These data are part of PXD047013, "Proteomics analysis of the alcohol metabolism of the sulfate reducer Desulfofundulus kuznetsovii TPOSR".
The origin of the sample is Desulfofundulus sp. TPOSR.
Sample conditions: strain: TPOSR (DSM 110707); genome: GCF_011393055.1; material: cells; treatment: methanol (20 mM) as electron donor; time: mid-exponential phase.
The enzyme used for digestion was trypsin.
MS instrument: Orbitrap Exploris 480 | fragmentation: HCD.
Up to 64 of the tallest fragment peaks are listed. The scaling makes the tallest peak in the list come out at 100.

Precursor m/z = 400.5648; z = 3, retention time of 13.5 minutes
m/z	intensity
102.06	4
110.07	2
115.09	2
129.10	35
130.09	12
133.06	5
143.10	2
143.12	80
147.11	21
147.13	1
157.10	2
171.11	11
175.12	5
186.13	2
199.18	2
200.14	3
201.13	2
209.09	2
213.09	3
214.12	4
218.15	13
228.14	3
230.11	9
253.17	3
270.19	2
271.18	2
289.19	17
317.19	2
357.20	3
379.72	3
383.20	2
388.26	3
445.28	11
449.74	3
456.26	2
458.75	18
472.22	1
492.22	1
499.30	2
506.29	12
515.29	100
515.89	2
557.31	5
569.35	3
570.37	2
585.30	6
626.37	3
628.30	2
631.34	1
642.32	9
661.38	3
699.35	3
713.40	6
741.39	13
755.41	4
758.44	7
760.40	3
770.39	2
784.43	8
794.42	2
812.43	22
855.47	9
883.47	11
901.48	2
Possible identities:
  GLIREGEGVAAK | 99%
Elemental formula: C51H90N16O17; Theoretical neutral mass: 1198.6670 Da; Explained intensity: 73%; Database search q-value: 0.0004; Measured neutral mass: 1198.673 Da
Peak assignments:
102.06  Imm-E
129.10  y1-H2O
130.09  y1-NH3
143.12  a2
147.11  y1
157.10  int(GV)
171.11  b2
200.14  y2-H2O
201.13  y2-NH3
218.15  y2
228.14  int(GVA)
270.19  int(IR)
289.19  y3
388.26  y4
445.28  y5
449.74  y9-H2O++
456.26  int(IREG)
458.75  y9++
472.22  int(REGE)
506.29  y10-H2O++
515.29  y10++
626.37  b6
631.34  y7
755.41  b7
784.43  a8
794.42  b8-H2O
812.43  b8